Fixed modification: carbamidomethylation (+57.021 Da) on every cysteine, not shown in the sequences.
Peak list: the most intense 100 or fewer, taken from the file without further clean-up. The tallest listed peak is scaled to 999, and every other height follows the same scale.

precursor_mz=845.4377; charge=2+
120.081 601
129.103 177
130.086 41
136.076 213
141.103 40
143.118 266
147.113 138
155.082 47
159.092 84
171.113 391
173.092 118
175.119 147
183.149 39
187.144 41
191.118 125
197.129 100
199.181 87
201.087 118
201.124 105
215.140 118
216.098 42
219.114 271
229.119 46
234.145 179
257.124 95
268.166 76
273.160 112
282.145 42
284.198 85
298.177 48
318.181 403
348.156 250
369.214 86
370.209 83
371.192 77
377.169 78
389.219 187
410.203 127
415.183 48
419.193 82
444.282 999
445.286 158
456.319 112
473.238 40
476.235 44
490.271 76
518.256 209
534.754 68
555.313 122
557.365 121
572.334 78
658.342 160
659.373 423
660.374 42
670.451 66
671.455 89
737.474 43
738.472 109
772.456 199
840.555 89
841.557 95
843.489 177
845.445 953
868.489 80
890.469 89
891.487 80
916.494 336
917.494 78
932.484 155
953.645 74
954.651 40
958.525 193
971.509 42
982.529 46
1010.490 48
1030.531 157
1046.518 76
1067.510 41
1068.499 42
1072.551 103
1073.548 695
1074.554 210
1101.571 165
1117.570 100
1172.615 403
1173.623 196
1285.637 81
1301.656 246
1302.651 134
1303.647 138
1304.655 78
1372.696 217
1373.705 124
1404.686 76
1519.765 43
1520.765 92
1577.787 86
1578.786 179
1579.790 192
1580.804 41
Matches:
1) AVFAEVDDALSQPLSK (firm)
PTMs: none
Calculated mass: 1688.8621 Da
Backbone bonds with an ion: 12 of 15
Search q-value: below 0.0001
Residues whose order the peaks leave open: A1-V2, S11-Q12, P13-L14
Annotated peaks: [(120.081, "immonium F"), (129.103, "y1-H2O"), (130.086, "y1-NH3"), (143.118, "a2"), (147.113, "y1"), (171.113, "b2"), (173.092, "int. AE-CO"), (191.118, "int. FA-CO"), (201.087, "int. AE"), (201.124, "int. LS"), (216.098, "int. SQ"), (219.114, "int. FA"), (229.119, "int. EV"), (234.145, "y2"), (298.177, "int. PLS"), (318.181, "b3"), (348.156, "int. FAE"), (389.219, "b4"), (415.183, "int. AEVD"), (444.282, "y4"), (445.286, "y4 isotope"), (518.256, "b5"), (555.313, "y5-NH3"), (659.373, "y6"), (660.374, "y6 isotope"), (772.456, "y7"), (843.489, "y8"), (958.525, "y9"), (1073.548, "y10"), (1074.554, "y10 isotope"), (1172.615, "y11"), (1173.623, "y11 isotope"), (1301.656, "y12"), (1302.651, "y12 isotope"), (1303.647, "y12 2nd isotope"), (1304.655, "y12 3rd isotope"), (1372.696, "y13"), (1373.705, "y13 isotope"), (1519.765, "y14")]

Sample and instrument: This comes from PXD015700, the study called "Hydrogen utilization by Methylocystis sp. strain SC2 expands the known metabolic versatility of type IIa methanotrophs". The sample comes from Methylocystis hydrogenophila. The sample: strain: SC2; material: cells. Cleaved with trypsin. Data acquired on Q Exactive.